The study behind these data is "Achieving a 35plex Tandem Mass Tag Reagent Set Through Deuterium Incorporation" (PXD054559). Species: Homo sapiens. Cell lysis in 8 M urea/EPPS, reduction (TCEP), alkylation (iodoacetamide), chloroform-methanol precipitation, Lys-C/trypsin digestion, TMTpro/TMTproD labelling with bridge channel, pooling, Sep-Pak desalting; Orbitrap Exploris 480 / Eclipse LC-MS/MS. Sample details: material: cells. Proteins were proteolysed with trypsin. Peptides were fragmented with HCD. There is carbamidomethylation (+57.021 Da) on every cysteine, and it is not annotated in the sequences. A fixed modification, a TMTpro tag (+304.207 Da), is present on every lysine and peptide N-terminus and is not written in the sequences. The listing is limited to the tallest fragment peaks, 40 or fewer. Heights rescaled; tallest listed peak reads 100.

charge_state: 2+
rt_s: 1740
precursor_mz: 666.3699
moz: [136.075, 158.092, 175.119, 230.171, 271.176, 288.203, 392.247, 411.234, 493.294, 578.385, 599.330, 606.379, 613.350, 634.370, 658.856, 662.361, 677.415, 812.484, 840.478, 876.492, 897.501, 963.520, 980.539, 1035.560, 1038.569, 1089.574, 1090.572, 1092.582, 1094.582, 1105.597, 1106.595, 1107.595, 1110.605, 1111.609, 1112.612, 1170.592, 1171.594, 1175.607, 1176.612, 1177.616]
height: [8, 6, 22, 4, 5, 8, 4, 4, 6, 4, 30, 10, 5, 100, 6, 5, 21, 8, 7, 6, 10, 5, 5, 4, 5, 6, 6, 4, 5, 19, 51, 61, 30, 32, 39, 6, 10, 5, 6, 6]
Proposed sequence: STLAYGM(+15.99)LR
Confidence: almost certain
Elemental formula: C52[13C]7H99N13[15N]2O17S
Monoisotopic mass: 1330.7240 Da
Intensity explained: 40%
Bonds covered: 8 of 8
From protein: tRNA (guanine(6)-N(2))-methyltransferase THUMP3 (THUMPD3, Q9BV44)
Location: 305-313
Protein's organism: Homo sapiens
Neutral mass: 1330.725 Da
Stretches of unproven order: none
Ion assignments:
- imm(Y), 136.075
- y1-NH3, 158.092
- y1, 175.119
- y2-NH3, 271.176
- y2, 288.203
- b1, 392.247
- b2, 493.294
- a3, 578.385
- b3, 606.379
- precursor-CH4SO^2+, 634.370
- y6-CH4SO, 662.361
- b4, 677.415
- a5, 812.484
- b5, 840.478
- y8-CH4SO, 876.492
- b6, 897.501
- b7-CH4SO, 980.539